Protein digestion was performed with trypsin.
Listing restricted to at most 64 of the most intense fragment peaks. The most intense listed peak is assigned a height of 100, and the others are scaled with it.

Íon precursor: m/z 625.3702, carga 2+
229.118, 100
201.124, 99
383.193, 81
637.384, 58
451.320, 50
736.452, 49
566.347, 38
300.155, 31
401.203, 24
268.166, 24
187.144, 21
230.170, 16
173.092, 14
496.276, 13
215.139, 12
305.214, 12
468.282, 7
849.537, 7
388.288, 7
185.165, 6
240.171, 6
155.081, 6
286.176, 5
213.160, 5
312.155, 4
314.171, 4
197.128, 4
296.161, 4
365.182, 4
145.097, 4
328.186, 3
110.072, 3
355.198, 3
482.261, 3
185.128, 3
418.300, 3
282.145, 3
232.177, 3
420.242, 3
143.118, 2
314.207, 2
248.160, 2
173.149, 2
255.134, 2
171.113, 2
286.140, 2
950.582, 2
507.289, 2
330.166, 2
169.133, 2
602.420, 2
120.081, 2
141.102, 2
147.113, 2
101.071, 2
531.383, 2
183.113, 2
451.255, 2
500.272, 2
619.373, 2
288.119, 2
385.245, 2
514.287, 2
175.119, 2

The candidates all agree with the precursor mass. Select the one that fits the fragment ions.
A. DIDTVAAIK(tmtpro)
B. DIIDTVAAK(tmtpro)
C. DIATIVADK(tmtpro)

DIATIVADK(tmtpro), candidate C. The number of matched b and y ions is 2 for A, 2 for B and 10 for C.

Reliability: very strong, 99%
Explained peaks:
y1 +K(tmtpro)	451.320
y2 +D	566.347
y3 +A	637.384
y4 +V	736.452
y5 +I	849.537
y6 +T	950.582
b2 +DI	229.118
b3 +A	300.155
b4 +T	401.203
b5 +I	514.287
y3-H2O	619.373
b3-H2O	282.145
b4-H2O	383.193
b5-H2O	496.276
a2	201.124
int. VA-CO	143.118
int. AT-CO	145.097
int. AT-H2O	155.081
int. VA	171.113
int. AT	173.092
int. IA	185.128
int. IV-CO	185.165
int. TI-CO	187.144
int. TI-H2O	197.128
int. IV	213.160
int. TI	215.139
int. IAT-H2O	268.166
int. VAD	286.140
int. IAT	286.176
int. TIV	314.207
int. ATIV	385.245
intact tag	305.214